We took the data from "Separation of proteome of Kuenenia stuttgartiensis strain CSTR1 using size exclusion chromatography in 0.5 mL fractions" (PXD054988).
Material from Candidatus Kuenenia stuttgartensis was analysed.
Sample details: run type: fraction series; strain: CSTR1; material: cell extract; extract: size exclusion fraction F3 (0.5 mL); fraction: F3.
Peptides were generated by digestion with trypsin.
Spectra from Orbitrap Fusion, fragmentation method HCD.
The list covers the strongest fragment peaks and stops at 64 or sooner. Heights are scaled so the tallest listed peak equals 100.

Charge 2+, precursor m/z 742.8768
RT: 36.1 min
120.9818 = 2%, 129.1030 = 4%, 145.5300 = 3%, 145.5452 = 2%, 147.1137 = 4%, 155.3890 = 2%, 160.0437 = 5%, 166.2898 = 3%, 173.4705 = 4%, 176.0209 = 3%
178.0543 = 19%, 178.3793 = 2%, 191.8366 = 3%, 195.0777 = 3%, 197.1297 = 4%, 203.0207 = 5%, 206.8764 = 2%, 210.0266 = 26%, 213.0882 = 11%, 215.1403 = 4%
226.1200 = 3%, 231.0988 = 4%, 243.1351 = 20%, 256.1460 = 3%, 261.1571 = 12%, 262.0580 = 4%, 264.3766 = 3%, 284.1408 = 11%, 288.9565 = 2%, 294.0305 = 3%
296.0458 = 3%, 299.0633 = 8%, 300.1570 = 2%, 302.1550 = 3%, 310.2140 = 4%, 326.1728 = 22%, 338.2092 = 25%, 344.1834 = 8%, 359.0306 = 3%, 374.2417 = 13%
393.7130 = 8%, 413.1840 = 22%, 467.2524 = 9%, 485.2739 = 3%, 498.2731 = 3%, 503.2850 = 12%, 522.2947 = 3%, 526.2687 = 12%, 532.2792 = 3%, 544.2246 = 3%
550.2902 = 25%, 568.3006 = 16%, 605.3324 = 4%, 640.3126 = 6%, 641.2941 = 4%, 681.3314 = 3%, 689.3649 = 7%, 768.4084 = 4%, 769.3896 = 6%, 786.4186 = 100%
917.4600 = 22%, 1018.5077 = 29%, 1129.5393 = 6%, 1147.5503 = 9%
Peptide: [-17.0265]-QILETMPWELNK
Confidence in the match: near certain, 99%
Runners-up: nothing close
Modified residues: cyclisation to pyroglutamate on the N-terminus
Elemental formula: C68H105N15O20S
Explained intensity: 77%
Cleavages seen: 9 of 11
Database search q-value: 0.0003
Source protein: Similar to ResB-like c-type cytochrome synthesis protein (resB, Q1PZJ2)
Precursor neutral mass: 1483.739 Da
Order not fixed by the main ion series: Q1-L3
Ion assignments:
786.4186,y6
1018.5077,y8
550.2902,b5-H2O
338.2092,b3
917.4600,y7
326.1728,int. LET-H2O
413.1840,int. PWE
243.1351,int. LE
568.3006,b5
374.2417,y3
503.2850,y4
261.1571,y2
526.2687,int. PWEL
284.1408,int. PW
213.0882,int. ET-H2O
1147.5503,y9
467.2524,b4
344.1834,int. LET
393.7130,y6^2
689.3649,y5
1129.5393,y9-H2O
640.3126,int. PWELN
769.3896,y6-NH3
231.0988,int. ET
310.2140,a3
147.1137,y1
768.4084,y6-H2O
129.1030,y1-H2O
197.1297,a2
215.1403,int. LE-CO
256.1460,int. PW-CO
485.2739,y4-H2O
681.3314,b6-H2O
544.2246,int. MPWE